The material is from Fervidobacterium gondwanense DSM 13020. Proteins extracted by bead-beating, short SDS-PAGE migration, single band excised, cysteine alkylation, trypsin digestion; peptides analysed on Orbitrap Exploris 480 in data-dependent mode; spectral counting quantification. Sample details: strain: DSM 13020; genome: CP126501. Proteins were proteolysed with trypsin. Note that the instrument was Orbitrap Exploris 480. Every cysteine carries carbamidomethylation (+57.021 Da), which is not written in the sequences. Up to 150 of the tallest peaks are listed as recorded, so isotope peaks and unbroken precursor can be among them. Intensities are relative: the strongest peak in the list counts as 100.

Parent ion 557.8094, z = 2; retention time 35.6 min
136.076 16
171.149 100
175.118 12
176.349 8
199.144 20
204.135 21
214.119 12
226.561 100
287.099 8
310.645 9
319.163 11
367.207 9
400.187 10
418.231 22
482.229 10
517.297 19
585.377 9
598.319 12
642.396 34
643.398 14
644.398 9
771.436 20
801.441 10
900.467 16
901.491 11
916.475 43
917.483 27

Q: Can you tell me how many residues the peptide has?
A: It has 11 residues.

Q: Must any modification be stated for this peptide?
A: Yes. Modification list: deamidation on N9.

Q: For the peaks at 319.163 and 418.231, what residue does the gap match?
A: The residue mass of valine (V) is 99.068, which matches the gap of 99.068.

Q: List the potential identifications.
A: VVDGNIVVN(deam)GK (99%)

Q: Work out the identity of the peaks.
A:
  171.149 a2
  916.475 y9
  917.483 y9 iso1
  418.231 y4
  204.135 y2
  199.144 b2
  517.297 y5
  598.319 b6
  319.163 y3
  801.441 y8
  287.099 internal DGN